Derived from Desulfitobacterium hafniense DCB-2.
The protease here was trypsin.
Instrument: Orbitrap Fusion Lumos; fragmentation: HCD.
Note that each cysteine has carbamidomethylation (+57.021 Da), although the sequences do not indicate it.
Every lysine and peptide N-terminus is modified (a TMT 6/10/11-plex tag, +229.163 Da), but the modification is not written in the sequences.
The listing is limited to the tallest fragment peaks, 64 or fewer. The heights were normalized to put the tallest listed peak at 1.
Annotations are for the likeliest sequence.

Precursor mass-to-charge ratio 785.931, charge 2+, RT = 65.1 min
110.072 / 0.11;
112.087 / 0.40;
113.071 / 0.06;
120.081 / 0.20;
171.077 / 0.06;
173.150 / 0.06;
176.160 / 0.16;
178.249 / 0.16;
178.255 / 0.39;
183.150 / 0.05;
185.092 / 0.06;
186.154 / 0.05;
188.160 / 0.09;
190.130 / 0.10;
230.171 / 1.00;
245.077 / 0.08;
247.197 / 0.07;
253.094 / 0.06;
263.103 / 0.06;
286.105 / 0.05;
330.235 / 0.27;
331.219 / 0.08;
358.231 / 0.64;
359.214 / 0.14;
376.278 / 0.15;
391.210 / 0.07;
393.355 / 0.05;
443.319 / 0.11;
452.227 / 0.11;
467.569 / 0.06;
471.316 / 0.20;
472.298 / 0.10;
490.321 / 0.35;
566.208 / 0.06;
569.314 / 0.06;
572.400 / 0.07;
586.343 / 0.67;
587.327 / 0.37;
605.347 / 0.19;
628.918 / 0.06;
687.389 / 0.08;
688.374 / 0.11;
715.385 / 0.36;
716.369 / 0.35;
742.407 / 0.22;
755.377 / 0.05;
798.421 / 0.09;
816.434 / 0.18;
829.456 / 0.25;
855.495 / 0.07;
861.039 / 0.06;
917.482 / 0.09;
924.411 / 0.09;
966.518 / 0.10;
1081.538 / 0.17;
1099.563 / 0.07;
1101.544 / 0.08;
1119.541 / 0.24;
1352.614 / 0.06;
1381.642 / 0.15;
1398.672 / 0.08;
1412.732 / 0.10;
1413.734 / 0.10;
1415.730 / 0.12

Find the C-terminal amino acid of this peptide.
Lysine, written K.

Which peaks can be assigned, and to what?
110.072: immonium H | 230.171: intact tag | 331.219: a1 | 359.214: b1 | 376.278: y1 | 472.298: b2 | 490.321: y2 | 569.314: b3-H2O | 587.327: b3 | 605.347: y3 | 688.374: a4 | 716.369: b4 | 742.407: y4 | 829.456: b5 | 855.495: y5 | 966.518: b6 | 1081.538: b7 | 1099.563: y7

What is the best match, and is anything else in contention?
ELDELHDNK (99%)